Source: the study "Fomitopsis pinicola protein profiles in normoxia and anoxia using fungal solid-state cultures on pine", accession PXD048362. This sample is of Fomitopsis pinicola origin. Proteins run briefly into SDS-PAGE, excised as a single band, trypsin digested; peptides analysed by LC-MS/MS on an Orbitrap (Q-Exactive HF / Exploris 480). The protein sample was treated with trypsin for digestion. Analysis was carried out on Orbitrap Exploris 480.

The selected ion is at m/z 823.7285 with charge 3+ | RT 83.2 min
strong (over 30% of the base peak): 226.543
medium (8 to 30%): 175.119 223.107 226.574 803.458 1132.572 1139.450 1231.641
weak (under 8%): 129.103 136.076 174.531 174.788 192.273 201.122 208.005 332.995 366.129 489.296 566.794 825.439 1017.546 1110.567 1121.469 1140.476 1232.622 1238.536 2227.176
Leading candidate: SYDATSHFETVVDDVTNVWKR, 90%
Molecular formula: C109H161N29O37
Calculated monoisotopic mass: 2468.1608 Da
Precursor error: +1.2 ppm
Matched intensity: 43%
Bond coverage: 8 of 20
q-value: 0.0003
Protein: Rab GDP dissociation inhibitor (FOMPIDRAFT_1022074, S8G0J5)
Fragment matches: y1 175.119 | y3 489.296 | y6 803.458 | y8 1017.546 | y9 1132.572 | y9++ 566.794 | y10 1231.641 | b3 366.129 | b10 1139.450 | b11 1238.536 | b10-H2O 1121.469 | a2 223.107 | internal-TV 201.122 | Imm-Y 136.076